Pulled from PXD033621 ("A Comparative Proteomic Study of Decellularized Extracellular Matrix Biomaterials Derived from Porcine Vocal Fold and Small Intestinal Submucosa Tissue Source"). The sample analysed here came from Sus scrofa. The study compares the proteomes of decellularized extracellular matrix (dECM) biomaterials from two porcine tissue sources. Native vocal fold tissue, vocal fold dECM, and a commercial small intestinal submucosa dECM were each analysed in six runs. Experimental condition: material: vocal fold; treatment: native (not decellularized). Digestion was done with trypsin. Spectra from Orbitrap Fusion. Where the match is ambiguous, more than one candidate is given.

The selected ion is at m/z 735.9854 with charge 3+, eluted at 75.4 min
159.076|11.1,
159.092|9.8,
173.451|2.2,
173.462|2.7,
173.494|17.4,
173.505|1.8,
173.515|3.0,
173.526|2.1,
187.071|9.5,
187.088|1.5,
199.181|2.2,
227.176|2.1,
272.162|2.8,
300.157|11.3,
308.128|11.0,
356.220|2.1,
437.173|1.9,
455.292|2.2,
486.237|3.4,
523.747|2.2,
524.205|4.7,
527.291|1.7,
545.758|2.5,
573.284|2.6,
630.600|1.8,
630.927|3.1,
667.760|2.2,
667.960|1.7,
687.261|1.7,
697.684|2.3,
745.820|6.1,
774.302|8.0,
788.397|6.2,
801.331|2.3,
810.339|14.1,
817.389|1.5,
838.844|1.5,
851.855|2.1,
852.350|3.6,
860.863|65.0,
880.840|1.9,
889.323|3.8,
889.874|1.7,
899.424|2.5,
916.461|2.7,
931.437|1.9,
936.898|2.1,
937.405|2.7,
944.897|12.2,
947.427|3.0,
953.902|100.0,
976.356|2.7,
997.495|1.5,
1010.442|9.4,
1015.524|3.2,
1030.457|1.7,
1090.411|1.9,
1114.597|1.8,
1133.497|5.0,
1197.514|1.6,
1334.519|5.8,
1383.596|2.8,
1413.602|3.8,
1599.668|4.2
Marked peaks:
* 159.08 = a(2)+
* 159.09 = W immonium
* 187.07 = b(2)+
* 272.16 = a(3)+
* 300.16 = b(3)+
* 308.13 = y(2)+
* 437.17 = y(3)+
* 486.24 = b(4)+
* 524.21 = y(4)+
* 667.76 = y(11)++
* 687.26 = y(5)+
* 745.82 = y(12)++
* 774.30 = y(6)+
* 801.33 = y(13)-H2O++
* 810.34 = y(13)++
* 851.86 = y(14)-H2O++
* 852.35 = y(14)-NH3++
* 860.86 = y(14)++
* 889.32 = y(7)+
* 944.90 = y(15)-H2O++
* 953.90 = y(15)++
* 976.36 = y(8)+
* 1010.44 = y(16)++
* 1090.41 = y(9)+
* 1334.52 = y(11)+
Possible sequences: {"DAIWTERPFNSDSYSEC(+58.01)K": "99%"}
PTMs: carboxymethylation on C17 | Monoisotopic mass: 2204.9321 Da | Backbone bonds with an ion: 14 of 17 | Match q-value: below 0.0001 | Measured neutral mass: 2204.934 Da